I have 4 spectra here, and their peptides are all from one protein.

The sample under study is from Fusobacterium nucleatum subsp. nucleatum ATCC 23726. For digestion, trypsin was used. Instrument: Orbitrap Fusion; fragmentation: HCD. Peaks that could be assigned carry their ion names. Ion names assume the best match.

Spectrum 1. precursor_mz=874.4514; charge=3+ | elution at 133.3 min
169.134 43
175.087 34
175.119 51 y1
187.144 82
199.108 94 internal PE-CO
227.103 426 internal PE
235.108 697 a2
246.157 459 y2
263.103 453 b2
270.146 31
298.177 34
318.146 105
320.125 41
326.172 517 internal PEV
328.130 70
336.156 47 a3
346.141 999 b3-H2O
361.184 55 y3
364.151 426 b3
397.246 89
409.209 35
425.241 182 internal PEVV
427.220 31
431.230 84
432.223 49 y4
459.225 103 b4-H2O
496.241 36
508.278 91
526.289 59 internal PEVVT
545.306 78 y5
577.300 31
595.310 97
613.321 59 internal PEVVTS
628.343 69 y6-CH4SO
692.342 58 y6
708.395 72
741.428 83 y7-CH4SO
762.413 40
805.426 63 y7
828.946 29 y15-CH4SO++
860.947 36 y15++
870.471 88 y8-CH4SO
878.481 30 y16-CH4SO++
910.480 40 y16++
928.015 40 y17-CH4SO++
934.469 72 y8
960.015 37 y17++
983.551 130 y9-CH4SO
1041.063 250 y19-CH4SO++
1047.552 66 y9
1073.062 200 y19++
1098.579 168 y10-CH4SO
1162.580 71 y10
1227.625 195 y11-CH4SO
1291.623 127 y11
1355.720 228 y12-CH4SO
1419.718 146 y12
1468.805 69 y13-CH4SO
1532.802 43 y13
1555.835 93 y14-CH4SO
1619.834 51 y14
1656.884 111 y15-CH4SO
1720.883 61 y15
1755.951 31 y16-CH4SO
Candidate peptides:
* DFTIPEVVTSIKEDIELM(ox)LADAR, very strong

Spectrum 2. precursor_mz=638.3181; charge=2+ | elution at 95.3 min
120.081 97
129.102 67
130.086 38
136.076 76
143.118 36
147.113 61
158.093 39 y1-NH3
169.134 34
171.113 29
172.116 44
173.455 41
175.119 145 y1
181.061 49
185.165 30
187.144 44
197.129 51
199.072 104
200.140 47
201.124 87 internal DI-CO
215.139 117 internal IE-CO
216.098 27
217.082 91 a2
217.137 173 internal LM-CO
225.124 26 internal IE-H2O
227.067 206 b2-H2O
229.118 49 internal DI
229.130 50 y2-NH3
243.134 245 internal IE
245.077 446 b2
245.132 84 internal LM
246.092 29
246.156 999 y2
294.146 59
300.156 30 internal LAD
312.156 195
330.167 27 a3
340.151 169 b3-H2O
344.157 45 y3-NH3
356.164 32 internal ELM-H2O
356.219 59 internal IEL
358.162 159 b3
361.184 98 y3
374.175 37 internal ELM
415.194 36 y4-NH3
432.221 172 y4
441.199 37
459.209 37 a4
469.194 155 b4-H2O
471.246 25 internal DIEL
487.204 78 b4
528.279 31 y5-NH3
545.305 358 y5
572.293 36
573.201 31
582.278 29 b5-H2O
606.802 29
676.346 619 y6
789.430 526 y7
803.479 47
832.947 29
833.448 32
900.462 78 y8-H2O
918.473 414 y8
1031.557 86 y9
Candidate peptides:
* EDIELMLADAR, very strong

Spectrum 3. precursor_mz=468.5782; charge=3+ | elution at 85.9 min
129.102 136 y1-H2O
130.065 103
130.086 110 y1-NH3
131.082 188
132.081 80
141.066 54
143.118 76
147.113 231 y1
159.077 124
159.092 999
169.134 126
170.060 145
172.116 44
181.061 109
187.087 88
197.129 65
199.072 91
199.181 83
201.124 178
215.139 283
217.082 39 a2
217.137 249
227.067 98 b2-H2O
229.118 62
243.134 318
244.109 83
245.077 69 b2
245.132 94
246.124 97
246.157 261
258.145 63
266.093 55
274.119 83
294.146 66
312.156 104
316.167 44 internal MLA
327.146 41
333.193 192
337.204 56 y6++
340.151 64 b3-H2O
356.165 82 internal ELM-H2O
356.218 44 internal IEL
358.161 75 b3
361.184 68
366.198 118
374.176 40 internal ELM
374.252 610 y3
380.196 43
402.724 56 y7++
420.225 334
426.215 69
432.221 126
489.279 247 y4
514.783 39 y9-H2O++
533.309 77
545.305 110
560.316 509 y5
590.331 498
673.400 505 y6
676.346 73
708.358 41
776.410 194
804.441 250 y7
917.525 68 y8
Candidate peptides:
* EDIELMLADARK, very strong
Probably mixed in: GTWGISWK/2 at m/z 467.74, with 159.077 -> b2, 333.193 -> y2, 420.225 -> y3, 533.309 -> y4, 590.331 -> y5, 776.410 -> y6

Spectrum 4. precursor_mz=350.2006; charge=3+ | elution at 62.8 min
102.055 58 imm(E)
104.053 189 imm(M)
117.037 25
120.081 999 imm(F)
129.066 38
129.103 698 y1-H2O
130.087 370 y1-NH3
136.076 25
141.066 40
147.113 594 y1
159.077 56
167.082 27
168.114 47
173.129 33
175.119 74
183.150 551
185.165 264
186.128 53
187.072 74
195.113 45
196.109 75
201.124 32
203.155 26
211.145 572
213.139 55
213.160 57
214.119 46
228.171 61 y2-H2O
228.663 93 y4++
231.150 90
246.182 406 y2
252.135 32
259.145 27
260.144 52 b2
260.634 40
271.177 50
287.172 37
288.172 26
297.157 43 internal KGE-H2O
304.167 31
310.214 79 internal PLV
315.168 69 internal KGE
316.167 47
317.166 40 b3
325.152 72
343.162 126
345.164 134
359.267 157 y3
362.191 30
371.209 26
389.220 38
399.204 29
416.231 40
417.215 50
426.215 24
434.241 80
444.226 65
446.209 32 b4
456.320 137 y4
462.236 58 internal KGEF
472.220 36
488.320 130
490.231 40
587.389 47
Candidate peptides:
* MKGEFPLVK, very strong

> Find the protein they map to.
Ferritin-like protein (HMPREF0397_0956, D5RCM1).

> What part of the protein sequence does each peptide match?
MKGEFPLVK (60-68), DFTIPEVVTSIKEDIELMLADAR (85-107), EDIELMLADAR (97-107), EDIELMLADARK (97-108).

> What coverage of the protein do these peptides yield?
The covered part amounts to 33 of 144 residues (23%).